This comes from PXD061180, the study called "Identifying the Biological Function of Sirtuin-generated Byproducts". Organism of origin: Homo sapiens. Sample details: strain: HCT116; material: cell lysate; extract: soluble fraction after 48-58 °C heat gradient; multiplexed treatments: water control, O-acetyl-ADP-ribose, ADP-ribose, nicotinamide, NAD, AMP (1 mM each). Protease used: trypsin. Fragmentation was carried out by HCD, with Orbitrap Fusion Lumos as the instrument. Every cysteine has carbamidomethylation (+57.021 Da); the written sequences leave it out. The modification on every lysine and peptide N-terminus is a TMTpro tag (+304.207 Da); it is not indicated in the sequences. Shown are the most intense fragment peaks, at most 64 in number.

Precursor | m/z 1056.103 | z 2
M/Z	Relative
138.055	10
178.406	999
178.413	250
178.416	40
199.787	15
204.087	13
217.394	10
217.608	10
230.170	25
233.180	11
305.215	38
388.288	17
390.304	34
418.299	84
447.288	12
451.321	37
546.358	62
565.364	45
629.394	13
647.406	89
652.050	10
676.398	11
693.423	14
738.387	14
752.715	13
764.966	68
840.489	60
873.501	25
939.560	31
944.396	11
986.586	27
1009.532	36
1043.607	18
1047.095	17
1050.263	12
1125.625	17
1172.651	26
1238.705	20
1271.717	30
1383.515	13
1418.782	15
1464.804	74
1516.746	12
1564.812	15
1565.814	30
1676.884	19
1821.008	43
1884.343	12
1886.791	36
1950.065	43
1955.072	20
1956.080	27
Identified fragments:
ion	m/z
y1 +K	451.321
y2 +N	565.364
y3 +Q	693.423
y4 +F	840.489
y5 +V	939.560
y7 +GE	1125.625
y8 +L	1238.705
y10 +PE	1464.804
b1 +I	418.299
b2 +Q	546.358
b3 +T	647.406
b5 +PE	873.501
b6 +L	986.586
b7 +G	1043.607
b8 +E	1172.651
b9 +V	1271.717
b10 +F	1418.782
y3-NH3	676.398
y12-NH3	1676.884
b3-H2O	629.394
a1	390.304
precursor-H2O++	1047.095
cleaved tag	305.215
Hits:
- IQTPELGEVFQNK, probability 99%
Monoisotopic mass: 2110.1920 Da; Explained intensity: 31%; Bonds covered: 11 of 12; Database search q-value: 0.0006; Protein: Transport and Golgi organization protein 1 homolog (MIA3, Q5JRA6); Location: 836-848; Residues the ladder does not order: P4-E5